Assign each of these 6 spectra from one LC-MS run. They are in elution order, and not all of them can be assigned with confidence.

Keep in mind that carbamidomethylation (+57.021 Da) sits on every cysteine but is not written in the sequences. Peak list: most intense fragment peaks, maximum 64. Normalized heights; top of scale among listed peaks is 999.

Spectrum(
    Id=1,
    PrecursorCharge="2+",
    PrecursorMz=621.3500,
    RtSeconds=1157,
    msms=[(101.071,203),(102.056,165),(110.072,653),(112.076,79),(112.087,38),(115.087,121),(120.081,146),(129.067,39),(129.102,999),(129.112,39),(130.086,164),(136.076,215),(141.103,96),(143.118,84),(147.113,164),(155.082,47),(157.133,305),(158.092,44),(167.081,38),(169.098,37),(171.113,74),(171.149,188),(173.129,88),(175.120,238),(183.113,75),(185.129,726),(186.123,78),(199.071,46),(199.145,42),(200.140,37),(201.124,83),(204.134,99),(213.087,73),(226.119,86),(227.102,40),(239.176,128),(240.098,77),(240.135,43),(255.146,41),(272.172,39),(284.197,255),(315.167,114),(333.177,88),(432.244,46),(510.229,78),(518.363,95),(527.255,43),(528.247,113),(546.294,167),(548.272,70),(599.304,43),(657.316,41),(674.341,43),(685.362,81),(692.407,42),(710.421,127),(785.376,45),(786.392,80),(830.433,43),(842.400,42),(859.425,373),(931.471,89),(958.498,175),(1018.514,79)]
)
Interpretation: IAVVGQQNVEGK
P(correct): 90%
Mods: none; Formula: C53H92N16O18; Calculated monoisotopic mass: 1240.6776 Da; Error: +6.4 ppm; Protein: DNA-directed RNA polymerase II subunit RPB1 (POLR2A, P24928); Taxon: Homo sapiens; Neutral mass: 1240.685 Da
Ions assigned: 101.071 -> imm Q, 102.056 -> imm E, 129.102 -> y1-H2O+, 130.086 -> y1-NH3+, 147.113 -> y1+, 157.133 -> a2+, 185.129 -> b2+, 186.123 -> y2-H2O+, 204.134 -> y2+, 284.197 -> b3+, 315.167 -> y3-H2O+, 333.177 -> y3+, 432.244 -> y4+, 546.294 -> y5+, 657.316 -> y6-NH3+, 674.341 -> y6+, 785.376 -> y7-NH3+, 842.400 -> y8-NH3+, 859.425 -> y8+, 958.498 -> y9+

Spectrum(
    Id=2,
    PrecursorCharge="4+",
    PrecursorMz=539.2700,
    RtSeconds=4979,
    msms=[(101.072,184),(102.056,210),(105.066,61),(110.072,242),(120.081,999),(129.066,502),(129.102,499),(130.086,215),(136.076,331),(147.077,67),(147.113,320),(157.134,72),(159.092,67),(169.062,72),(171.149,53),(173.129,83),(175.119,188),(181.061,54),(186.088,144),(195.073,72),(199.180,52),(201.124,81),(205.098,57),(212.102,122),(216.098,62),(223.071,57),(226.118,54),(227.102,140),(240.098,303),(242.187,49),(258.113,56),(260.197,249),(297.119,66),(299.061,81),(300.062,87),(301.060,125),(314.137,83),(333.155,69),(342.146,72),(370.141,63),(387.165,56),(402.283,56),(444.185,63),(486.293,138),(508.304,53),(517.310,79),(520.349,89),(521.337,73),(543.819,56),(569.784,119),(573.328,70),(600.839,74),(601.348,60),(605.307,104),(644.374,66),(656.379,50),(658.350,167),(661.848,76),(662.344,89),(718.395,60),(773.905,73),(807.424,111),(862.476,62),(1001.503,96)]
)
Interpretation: EQFGQQ(deam)LLAHGHYASPEIK
P(correct): 50%
Next best: EQFGQ(deam)QLLAHGHYASPEIK (45%)
The fragments leave the site open.
Protein: Spectrin alpha chain, non-erythrocytic 1 (SPTAN1, Q13813); Taxon: Homo sapiens; Neutral mass: 2153.051 Da
Ions assigned for the leading candidate: 101.072 -> imm Q, 102.056 -> a1+, 110.072 -> imm H, 120.081 -> imm F, 129.102 -> y1-H2O+, 130.086 -> y1-NH3+, 136.076 -> imm Y, 147.113 -> y1+, 186.088 -> internal GQ, 205.098 -> internal FG, 227.102 -> internal PE, 240.098 -> b2-H2O+, 242.187 -> y2-H2O+, 258.113 -> b2+, 260.197 -> y2+, 314.137 -> internal SPE, 333.155 -> internal QFG, 387.165 -> b3-H2O+, 444.185 -> b4-H2O+, 486.293 -> y4+, 569.784 -> y10++, 573.328 -> y5+, 605.307 -> y11++, 644.374 -> y6+, 661.848 -> y12++, 662.344 -> y12++ isotope, 718.395 -> y13++, 773.905 -> y14-H2O++, 807.424 -> y7+, 1001.503 -> y9+

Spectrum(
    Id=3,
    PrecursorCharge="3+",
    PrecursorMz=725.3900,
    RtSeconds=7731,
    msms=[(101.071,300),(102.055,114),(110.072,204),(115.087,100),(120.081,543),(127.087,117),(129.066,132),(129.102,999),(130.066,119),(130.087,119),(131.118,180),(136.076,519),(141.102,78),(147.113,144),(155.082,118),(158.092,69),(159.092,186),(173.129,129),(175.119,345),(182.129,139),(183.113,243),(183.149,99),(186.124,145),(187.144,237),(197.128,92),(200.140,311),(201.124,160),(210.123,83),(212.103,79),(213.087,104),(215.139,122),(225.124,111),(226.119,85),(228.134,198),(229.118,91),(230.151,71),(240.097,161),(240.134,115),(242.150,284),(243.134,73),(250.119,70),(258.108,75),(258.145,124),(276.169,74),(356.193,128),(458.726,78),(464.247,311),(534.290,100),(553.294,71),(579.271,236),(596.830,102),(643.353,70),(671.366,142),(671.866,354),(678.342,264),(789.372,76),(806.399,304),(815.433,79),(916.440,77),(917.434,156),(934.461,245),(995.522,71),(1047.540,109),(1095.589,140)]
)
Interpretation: QVLQTKWELLQQVDTSTR via the M+1 peak
P(correct): 90%
Mods: none; Formula: C95H157N27O31; Calculated monoisotopic mass: 2172.1539 Da; Protein: Keratin, type II cytoskeletal 1 (KRT1, P04264); Taxon: Homo sapiens; Neutral mass: 2173.148 Da (M+1 peak)
Ions assigned: 101.071 -> a1+, 102.055 -> imm E, 158.092 -> y1-NH3+, 159.092 -> imm W, 175.119 -> y1+, 200.140 -> a2+, 210.123 -> b2-H2O+, 228.134 -> b2+, 276.169 -> y2+, 356.193 -> internal QQV, 458.726 -> y8-H2O++, 464.247 -> y4+, 553.294 -> b5-NH3+, 579.271 -> y5+, 678.342 -> y6+, 789.372 -> y7-NH3+, 806.399 -> y7+, 916.440 -> y8-H2O+, 917.434 -> y8-NH3+, 934.461 -> y8+, 995.522 -> b8-H2O+, 1047.540 -> y9+

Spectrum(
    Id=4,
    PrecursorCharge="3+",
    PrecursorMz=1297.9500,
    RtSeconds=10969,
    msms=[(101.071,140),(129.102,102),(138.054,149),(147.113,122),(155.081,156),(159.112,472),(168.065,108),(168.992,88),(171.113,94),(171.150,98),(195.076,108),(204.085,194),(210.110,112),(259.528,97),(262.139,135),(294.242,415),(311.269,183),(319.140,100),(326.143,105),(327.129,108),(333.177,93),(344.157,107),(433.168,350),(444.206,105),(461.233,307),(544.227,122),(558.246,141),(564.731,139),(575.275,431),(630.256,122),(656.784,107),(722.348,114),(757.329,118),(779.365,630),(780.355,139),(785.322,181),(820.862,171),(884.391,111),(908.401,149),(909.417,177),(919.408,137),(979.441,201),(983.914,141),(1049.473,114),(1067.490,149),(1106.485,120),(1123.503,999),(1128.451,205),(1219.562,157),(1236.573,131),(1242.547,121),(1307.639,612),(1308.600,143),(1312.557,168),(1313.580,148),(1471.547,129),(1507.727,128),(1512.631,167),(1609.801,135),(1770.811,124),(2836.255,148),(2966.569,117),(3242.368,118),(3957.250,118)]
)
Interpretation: SVPGYDASGHVEDLAAEQNTQITSIAIGSAEGFNQADK via the M+1 peak
P(correct): 85%
Next best: something unlisted (15%)
Mods: none; Formula: C165H256N46O63; Calculated monoisotopic mass: 3889.8242 Da; Protein: Cytoplasmic dynein 1 heavy chain 1 (DYNC1H1, Q14204); Taxon: Homo sapiens; Neutral mass: 3890.828 Da (M+1 peak)
Ions assigned: 101.071 -> imm Q, 129.102 -> y1-H2O+, 147.113 -> y1+, 155.081 -> internal PG, 159.112 -> a2+, 171.113 -> internal IG, 262.139 -> y2+, 319.140 -> internal GFN, 326.143 -> internal QNT-H2O, 333.177 -> y3+, 344.157 -> internal QNT, 433.168 -> internal PGYD, 444.206 -> y4-NH3+, 461.233 -> y4+, 558.246 -> y5-NH3+, 575.275 -> y5+, 722.348 -> y6+, 779.365 -> y7+, 908.401 -> y8+, 979.441 -> y9+, 1106.485 -> y11-NH3+, 1123.503 -> y11+, 1219.562 -> y12-NH3+, 1236.573 -> y12+, 1307.639 -> y13+, 1507.727 -> y15+, 1770.811 -> b35-H2O++

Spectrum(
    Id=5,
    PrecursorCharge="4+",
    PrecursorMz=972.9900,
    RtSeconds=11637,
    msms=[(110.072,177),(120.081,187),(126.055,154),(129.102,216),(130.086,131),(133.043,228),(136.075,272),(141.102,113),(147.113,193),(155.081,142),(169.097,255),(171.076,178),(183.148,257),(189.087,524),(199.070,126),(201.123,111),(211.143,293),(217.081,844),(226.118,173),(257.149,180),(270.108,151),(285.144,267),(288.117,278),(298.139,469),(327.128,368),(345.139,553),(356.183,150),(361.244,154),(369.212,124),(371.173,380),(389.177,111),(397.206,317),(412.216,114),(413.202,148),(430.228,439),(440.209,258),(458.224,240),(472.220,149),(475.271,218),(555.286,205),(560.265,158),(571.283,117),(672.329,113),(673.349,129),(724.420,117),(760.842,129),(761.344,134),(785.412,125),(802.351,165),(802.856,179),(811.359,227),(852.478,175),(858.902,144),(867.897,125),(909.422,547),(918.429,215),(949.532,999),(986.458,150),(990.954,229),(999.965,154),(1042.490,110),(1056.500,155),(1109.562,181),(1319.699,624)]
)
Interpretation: SEAGLPAEVYIQDHGDGTHTITYIPLCPGAYTVTIK via the M+1 peak
P(correct): 90%
Mods: only the fixed ones; Formula: C174H267N43O56S; Calculated monoisotopic mass: 3886.9088 Da; Protein: Filamin-A (FLNA, P21333); Taxon: Homo sapiens; Neutral mass: 3887.931 Da (M+1 peak)
Ions assigned: 110.072 -> imm H, 129.102 -> y1-H2O+, 130.086 -> y1-NH3+, 133.043 -> imm C(cam), 136.075 -> imm Y, 141.102 -> internal PA-CO, 147.113 -> y1+, 155.081 -> internal PG, 169.097 -> internal PA, 183.148 -> internal LP-CO, 189.087 -> a2+, 199.070 -> b2-H2O+, 201.123 -> internal TV, 211.143 -> internal LP, 217.081 -> b2+, 226.118 -> internal PGA, 270.108 -> b3-H2O+, 288.117 -> b3+, 298.139 -> internal PAE, 327.128 -> b4-H2O+, 345.139 -> b4+, 361.244 -> y3+, 371.173 -> internal PLC, 389.177 -> internal PGAY, 397.206 -> internal PAEV, 430.228 -> a5+, 440.209 -> b5-H2O+, 458.224 -> b5+, 475.271 -> y9++, 673.349 -> internal PAEVYI, 724.420 -> y6+, 852.478 -> y8+, 949.532 -> y9+, 1109.562 -> y10+, 1319.699 -> y12+

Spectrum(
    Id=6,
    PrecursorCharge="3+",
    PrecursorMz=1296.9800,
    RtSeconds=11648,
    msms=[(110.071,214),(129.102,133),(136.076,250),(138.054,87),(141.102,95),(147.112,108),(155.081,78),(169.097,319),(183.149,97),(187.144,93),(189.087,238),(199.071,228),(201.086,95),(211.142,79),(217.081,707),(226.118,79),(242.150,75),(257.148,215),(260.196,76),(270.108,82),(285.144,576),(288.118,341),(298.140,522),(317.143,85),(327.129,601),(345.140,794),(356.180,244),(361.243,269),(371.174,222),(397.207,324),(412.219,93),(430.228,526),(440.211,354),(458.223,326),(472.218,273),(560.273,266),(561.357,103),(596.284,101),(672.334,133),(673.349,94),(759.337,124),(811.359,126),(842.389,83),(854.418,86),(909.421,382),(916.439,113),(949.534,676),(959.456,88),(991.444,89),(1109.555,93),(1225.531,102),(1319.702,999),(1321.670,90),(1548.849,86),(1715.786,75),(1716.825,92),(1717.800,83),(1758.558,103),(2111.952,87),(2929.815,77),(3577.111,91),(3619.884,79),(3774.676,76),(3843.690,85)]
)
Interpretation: SEAGLPAEVYIQDHGDGTHTITYIPLCPGAYTVTIK via the M+1 peak
P(correct): 90%
Mods: only the fixed ones; Formula: C174H267N43O56S; Calculated monoisotopic mass: 3886.9088 Da; Protein: Filamin-A (FLNA, P21333); Taxon: Homo sapiens; Neutral mass: 3887.918 Da (M+1 peak)
Ions assigned: 110.071 -> imm H, 129.102 -> y1-H2O+, 136.076 -> imm Y, 141.102 -> internal PA-CO, 147.112 -> y1+, 155.081 -> internal PG, 169.097 -> internal PA, 183.149 -> internal LP-CO, 189.087 -> a2+, 199.071 -> b2-H2O+, 201.086 -> internal EA, 211.142 -> internal LP, 217.081 -> b2+, 226.118 -> internal PGA, 242.150 -> internal IQ, 260.196 -> y2+, 270.108 -> b3-H2O+, 288.118 -> b3+, 298.140 -> internal PAE, 317.143 -> a4+, 327.129 -> b4-H2O+, 345.140 -> b4+, 361.243 -> y3+, 371.174 -> internal PLC, 397.207 -> internal PAEV, 430.228 -> a5+, 440.211 -> b5-H2O+, 458.223 -> b5+, 560.273 -> internal PAEVY, 561.357 -> y5+, 596.284 -> internal PLCPGA, 673.349 -> internal PAEVYI, 854.418 -> b9+, 949.534 -> y9+, 1109.555 -> y10+, 1319.702 -> y12+

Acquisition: Sample organism: Homo sapiens. Nuclear protein extracts of untreated PBMCs, split into four fractions, digested and analysed by LC-MS/MS on a Q Exactive high-resolution mass spectrometer. Ion dissociation was performed by HCD.